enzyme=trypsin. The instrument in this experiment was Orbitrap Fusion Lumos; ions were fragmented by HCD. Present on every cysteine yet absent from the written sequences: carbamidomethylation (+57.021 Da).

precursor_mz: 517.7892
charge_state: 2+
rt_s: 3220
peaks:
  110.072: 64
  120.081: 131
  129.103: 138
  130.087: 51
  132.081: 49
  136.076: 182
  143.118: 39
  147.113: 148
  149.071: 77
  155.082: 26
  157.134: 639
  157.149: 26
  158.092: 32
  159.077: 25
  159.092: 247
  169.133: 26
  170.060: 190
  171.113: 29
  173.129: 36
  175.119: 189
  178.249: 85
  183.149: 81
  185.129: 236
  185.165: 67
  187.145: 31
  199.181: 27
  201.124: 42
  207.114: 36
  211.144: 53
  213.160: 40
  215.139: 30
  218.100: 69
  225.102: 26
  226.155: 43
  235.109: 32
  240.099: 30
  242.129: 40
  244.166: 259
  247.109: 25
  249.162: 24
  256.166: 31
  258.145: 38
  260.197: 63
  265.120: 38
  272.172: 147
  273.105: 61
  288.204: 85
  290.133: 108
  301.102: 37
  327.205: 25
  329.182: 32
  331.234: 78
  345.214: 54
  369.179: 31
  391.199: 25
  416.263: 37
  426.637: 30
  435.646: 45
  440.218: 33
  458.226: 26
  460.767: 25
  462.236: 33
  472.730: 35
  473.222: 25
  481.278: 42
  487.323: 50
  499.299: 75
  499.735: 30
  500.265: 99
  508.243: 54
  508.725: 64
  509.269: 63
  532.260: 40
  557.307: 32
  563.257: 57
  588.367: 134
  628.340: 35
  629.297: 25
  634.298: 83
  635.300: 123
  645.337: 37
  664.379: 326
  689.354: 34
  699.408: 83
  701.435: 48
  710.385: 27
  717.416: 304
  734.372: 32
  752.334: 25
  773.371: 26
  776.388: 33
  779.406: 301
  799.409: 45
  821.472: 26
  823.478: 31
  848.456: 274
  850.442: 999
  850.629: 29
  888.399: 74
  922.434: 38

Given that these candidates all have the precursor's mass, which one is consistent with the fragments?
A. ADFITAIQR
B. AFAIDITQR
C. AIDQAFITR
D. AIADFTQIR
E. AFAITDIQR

D fits best.

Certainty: 90%
Annotated peaks: 120.081 (immonium F), 157.134 (a2), 158.092 (y1-NH3), 175.119 (y1), 185.129 (b2), 256.166 (b3), 288.204 (y2), 416.263 (y3), 499.299 (y4-H2O), 509.269 (precursor-NH3(2+)), 664.379 (y5), 779.406 (y6), 850.442 (y7)
Likely also present: WMETGVALK [z=2] - 147.113 (y1), 260.197 (y2), 331.234 (y3), 487.323 (y5), 717.416 (y7), 848.456 (y8)